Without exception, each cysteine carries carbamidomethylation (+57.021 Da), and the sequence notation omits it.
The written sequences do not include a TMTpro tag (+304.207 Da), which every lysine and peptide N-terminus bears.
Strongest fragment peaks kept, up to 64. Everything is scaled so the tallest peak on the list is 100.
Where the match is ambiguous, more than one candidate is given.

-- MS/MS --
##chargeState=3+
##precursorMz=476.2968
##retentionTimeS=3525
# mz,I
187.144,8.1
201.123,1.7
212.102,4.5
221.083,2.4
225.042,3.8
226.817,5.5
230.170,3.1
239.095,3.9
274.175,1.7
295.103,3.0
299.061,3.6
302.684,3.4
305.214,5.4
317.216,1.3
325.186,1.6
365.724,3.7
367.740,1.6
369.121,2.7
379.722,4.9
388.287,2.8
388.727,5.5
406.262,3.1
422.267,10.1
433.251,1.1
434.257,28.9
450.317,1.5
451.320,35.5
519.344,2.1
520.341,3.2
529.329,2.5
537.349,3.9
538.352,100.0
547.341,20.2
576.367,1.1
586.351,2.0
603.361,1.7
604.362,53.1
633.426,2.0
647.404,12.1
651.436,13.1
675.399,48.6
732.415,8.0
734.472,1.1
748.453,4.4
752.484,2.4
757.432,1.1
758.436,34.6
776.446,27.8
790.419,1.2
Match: ELGATLSK
Probability: 50%
Runners-up: EIGATLSK, probability 50%
The sequence fits with Ile and with Leu.
Measured neutral mass: 1425.869 Da
Peaks accounted for for the leading candidate: internal LS at 201.123; whole tag at 305.214; y3-H2O^2 at 317.216; y4-H2O^2 at 367.740; a1 at 406.262; b1 at 434.257; y1 at 451.320; a2 at 519.344; y2-H2O at 520.341; b2-H2O at 529.329; y2 at 538.352; b2 at 547.341; a3 at 576.367; b3-H2O at 586.351; b3 at 604.362; y3-H2O at 633.426; a4 at 647.404; y3 at 651.436; b4 at 675.399; y4-H2O at 734.472; a5 at 748.453; y4 at 752.484; b5-H2O at 758.436; b5 at 776.446

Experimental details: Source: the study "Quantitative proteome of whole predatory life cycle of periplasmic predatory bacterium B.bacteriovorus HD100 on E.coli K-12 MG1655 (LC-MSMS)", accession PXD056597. Sampled organism(s): Bdellovibrio bacteriovorus HD100. The proteins had been digested by trypsin. Instrument of acquisition: Orbitrap Fusion Lumos.